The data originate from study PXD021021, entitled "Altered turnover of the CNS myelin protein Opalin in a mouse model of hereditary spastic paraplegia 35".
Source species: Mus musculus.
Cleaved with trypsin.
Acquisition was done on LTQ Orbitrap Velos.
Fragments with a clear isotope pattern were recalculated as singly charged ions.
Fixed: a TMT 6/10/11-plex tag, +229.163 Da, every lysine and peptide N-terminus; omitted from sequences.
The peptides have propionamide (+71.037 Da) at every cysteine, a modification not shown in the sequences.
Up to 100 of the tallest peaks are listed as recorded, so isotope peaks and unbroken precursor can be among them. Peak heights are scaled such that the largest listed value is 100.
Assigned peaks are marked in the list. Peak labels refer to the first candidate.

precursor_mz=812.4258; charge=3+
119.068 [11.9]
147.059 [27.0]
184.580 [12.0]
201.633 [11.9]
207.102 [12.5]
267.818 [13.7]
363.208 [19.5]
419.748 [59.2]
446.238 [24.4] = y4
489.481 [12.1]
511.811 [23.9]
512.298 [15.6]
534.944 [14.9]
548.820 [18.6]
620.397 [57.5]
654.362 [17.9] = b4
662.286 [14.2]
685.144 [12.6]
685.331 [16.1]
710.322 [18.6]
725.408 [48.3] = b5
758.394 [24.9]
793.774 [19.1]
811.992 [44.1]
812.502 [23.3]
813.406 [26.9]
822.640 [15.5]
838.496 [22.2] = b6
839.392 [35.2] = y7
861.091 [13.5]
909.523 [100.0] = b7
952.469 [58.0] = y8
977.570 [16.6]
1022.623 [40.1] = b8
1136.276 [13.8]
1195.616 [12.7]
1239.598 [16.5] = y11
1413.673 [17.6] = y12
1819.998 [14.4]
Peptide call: TPPEAIALCSSLLEYTPSSR [90%]
PTMs: only the fixed ones
Formula: C104[13C]4H176N25[15N]O35S
Mass error: -2.5 ppm
Intensity explained: 39%
Backbone bonds with an ion: 9 of 19
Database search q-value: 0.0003
Source protein: Glycogen synthase kinase-3 alpha (Gsk3a, Q2NL51)
Precursor neutral mass: 2434.256 Da